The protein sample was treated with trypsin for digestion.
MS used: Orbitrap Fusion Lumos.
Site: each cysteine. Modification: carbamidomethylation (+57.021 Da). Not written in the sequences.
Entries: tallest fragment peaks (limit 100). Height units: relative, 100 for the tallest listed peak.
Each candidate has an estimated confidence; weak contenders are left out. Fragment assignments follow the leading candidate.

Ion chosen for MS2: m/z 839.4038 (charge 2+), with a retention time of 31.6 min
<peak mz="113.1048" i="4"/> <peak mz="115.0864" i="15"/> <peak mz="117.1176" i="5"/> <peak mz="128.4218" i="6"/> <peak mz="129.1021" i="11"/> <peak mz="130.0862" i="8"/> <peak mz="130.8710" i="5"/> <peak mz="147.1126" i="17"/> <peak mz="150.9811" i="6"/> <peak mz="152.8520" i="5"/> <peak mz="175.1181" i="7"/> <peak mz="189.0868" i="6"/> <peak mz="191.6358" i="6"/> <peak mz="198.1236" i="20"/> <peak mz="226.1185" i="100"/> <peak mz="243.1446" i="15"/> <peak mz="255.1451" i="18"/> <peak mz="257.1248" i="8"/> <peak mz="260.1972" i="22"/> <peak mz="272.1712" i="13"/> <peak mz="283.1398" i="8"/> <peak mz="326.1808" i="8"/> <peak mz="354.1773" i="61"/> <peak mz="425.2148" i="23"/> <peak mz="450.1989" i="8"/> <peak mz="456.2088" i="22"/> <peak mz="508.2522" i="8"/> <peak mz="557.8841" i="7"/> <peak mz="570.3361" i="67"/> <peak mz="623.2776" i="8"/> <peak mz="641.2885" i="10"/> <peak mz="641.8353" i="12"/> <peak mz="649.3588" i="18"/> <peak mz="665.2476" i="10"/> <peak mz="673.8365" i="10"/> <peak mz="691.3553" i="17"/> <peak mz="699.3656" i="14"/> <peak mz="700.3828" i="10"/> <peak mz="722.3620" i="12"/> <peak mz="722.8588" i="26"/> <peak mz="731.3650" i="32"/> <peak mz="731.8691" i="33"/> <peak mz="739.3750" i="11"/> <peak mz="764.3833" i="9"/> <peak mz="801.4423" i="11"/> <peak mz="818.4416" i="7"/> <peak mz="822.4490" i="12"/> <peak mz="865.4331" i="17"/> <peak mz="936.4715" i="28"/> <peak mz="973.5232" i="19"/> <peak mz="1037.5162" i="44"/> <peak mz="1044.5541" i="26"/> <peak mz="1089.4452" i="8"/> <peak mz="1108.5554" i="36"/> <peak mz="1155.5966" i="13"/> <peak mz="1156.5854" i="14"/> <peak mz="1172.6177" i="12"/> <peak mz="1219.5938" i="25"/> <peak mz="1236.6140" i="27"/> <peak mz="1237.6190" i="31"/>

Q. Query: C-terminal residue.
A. Lysine, written K.

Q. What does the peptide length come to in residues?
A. It contains 15 residues.

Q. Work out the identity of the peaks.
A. 147.1126 y1 | 260.1972 y2 | 649.3588 y5 | 764.3833 y6 | 865.4331 y7 | 936.4715 y8 | 1037.5162 y9 | 1108.5554 y10 | 1236.6140 y11 | 731.3650 y13++ | 641.2885 b6 | 129.1021 y1-H2O | 130.0862 y1-NH3 | 700.3828 y6-CH4SO | 973.5232 y9-CH4SO | 1044.5541 y10-CH4SO | 1172.6177 y11-CH4SO | 1219.5938 y11-NH3 | 673.8365 y12-H2O++ | 699.3656 y13-CH4SO++ | 722.3620 y13-H2O++ | 722.8588 y13-NH3++ | 623.2776 b6-H2O | 189.0868 a2 | 354.1773 internal PQQ | 425.2148 internal PQQA | 731.8691 y13++ isotope | 1237.6190 y11 isotope

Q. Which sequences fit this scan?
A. DTPQQATATDM[+15.9949]EILK (confident)

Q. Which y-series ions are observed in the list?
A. y1, y2, y5, y6, y7, y8, y9, y10, y11 and y13.

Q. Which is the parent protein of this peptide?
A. YfhO family protein (CTM58_01005, A0A2M8TS86), residues 562 to 576 (not unique: other genes encoding it, 12).

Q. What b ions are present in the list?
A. b6.

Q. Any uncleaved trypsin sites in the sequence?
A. No, none.